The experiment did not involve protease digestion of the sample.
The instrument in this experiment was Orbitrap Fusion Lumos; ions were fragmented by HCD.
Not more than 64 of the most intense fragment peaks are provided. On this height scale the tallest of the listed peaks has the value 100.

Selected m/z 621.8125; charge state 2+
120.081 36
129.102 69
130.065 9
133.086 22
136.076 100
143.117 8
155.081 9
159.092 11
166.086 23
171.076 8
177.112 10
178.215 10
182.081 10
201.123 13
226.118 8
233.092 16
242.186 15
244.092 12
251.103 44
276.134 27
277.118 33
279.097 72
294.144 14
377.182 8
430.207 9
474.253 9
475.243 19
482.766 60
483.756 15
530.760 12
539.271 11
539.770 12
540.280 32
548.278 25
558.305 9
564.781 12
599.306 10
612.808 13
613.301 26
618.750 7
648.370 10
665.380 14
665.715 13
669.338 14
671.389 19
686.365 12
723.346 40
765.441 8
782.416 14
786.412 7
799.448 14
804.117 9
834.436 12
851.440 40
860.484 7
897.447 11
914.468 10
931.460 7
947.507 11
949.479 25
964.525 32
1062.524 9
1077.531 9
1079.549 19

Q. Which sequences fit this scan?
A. YDLKKWDQF
Conf.: 99%

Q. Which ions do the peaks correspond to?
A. [(120.081, "imm(F)"), (136.076, "imm(Y)"), (159.092, "imm(W)"), (166.086, "y1"), (242.186, "int(LK)"), (244.092, "int(DQ)"), (251.103, "a2"), (276.134, "y2-H2O"), (277.118, "y2-NH3"), (279.097, "b2"), (294.144, "y2"), (430.207, "int(KWD)"), (474.253, "y7-NH3(2+)"), (475.243, "b7(2+)"), (482.766, "y7(2+)"), (530.760, "b8-NH3(2+)"), (539.271, "b8(2+)"), (539.770, "b8(2+)+i"), (540.280, "y8(2+)"), (558.305, "int(KKWD)"), (612.808, "precursor-H2O(2+)"), (613.301, "precursor-NH3(2+)"), (648.370, "b5"), (723.346, "y5"), (851.440, "y6"), (931.460, "b7-H2O"), (947.507, "y7-NH3"), (949.479, "b7"), (964.525, "y7"), (1062.524, "y8-NH3"), (1077.531, "b8"), (1079.549, "y8")]

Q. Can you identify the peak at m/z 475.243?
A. The peak at m/z 475.243 is assigned to b7(2+), which represents the first 7 residues (YDLKKWD), charge 2+.

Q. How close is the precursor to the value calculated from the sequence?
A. With a calculated m/z of 621.8113, the error comes to +1.9 ppm.

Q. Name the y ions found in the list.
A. y1, y2, y5, y6, y7 and y8.